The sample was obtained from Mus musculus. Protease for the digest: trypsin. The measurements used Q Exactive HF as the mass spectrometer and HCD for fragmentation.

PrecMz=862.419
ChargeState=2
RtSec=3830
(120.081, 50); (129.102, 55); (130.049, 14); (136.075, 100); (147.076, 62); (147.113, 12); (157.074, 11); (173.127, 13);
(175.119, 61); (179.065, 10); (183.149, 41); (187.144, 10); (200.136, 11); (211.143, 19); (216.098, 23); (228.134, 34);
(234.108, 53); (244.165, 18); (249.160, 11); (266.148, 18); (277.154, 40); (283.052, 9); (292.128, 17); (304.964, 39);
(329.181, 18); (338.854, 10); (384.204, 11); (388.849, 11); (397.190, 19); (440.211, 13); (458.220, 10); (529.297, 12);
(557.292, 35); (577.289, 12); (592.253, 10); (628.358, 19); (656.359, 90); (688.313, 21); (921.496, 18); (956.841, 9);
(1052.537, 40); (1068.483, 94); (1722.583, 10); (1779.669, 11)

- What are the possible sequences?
  KAEEVVPPAMYQFSQ
Match probability: 0.99
Other contenders: none found

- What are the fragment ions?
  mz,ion
147.076,y1
234.108,y2
1068.483,y9
200.136,b2
329.181,b3
458.220,b4
557.292,b5
656.359,b6
921.496,b9
1052.537,b10
130.049,y1-NH3
216.098,y2-H2O
440.211,b4-H2O
529.297,a5
266.148,internal PPA
292.128,internal YQ
397.190,internal PPAM
688.313,internal PPAMYQ
120.081,imm. F
136.075,imm. Y

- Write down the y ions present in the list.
  y1, y2 and y9.

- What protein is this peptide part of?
  MICOS complex subunit MIC13 (Micos13, Q8R404), residues 43 to 57.

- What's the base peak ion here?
  The ion imm. Y accounts for m/z 136.075: the immonium ion of tyrosine.

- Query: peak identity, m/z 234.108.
  For m/z 234.108, the assignment is y2: the last 2 residues (SQ), charge 1+.